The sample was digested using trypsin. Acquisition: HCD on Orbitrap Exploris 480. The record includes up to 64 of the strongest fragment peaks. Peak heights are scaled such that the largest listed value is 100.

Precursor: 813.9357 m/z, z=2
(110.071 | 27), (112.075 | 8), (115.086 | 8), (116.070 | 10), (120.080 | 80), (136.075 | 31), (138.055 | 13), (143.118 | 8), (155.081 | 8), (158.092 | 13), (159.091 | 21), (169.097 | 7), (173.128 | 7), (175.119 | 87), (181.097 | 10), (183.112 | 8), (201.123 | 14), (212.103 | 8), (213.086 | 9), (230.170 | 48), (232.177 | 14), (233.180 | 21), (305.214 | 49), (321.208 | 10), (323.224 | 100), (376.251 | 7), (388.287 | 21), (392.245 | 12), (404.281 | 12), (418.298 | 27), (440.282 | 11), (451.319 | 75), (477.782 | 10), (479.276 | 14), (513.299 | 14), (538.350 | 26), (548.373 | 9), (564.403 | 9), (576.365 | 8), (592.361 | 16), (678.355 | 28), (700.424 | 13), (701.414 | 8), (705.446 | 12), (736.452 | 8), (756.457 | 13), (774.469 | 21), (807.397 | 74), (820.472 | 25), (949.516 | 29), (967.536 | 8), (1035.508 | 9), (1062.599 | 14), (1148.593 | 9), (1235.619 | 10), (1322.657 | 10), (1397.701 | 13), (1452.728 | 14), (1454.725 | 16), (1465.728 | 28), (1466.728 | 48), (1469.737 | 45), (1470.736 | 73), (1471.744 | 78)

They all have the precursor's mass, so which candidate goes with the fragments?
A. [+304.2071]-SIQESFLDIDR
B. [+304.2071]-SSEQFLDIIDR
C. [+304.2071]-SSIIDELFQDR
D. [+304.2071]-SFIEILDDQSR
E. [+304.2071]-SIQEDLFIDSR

[+304.2071]-SSIIDELFQDR (C). Ion types: b and y; matched: 4 for A, 6 for B, 13 for C, 4 for D and 4 for E.

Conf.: confident
Ions assigned: 120.080 (immonium F), 158.092 (y1-NH3), 175.119 (y1), 305.214 (tag ion), 392.245 (b1), 479.276 (b2), 592.361 (b3), 678.355 (y5), 705.446 (b4), 807.397 (y6), 820.472 (b5), 949.516 (b6), 1035.508 (y8), 1062.599 (b7), 1148.593 (y9), 1235.619 (y10)